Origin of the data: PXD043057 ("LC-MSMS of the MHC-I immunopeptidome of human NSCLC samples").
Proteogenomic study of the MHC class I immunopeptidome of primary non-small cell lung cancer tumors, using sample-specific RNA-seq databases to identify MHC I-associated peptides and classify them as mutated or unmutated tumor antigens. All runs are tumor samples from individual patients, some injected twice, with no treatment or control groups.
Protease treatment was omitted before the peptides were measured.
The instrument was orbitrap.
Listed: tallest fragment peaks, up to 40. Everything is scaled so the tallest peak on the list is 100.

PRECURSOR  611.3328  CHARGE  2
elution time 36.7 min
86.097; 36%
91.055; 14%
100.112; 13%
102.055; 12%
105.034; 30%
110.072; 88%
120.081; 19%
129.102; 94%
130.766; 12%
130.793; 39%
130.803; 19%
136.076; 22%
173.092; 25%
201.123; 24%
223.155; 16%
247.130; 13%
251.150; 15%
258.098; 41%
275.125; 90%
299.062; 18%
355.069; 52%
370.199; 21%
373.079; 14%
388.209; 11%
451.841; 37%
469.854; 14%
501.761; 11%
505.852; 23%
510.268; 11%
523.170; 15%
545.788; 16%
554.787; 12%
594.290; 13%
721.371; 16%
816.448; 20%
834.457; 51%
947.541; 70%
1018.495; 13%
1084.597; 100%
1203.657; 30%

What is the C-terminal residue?
Leucine or isoleucine, i.e. L/I.

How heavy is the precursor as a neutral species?
By the relation M = (m/z − 1.00728) × 2, M is 1220.651 Da.

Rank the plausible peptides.
* HHILSKSDTAL [secure]

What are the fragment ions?
721.37 y7
834.46 y8
947.54 y9
1084.60 y10
275.13 b2
388.21 b3
510.27 b9++
545.79 b10++
816.45 y8-H2O
370.20 b3-H2O
501.76 b9-NH3++
247.13 a2
173.09 int(TA)
201.12 int(LS)
223.16 int(HI-CO)
251.15 int(HI)
86.10 imm L/I
110.07 imm H

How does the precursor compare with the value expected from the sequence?
The calculated m/z equals 611.3329; accordingly, the error equals -0.2 ppm.

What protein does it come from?
Exopolyphosphatase PRUNE1 (PRUNE1, Q86TP1), residues 107 to 117.

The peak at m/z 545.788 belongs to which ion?
m/z 545.788 is identified as b10++, representing the first 10 residues (HHILSKSDTA), charge 2+.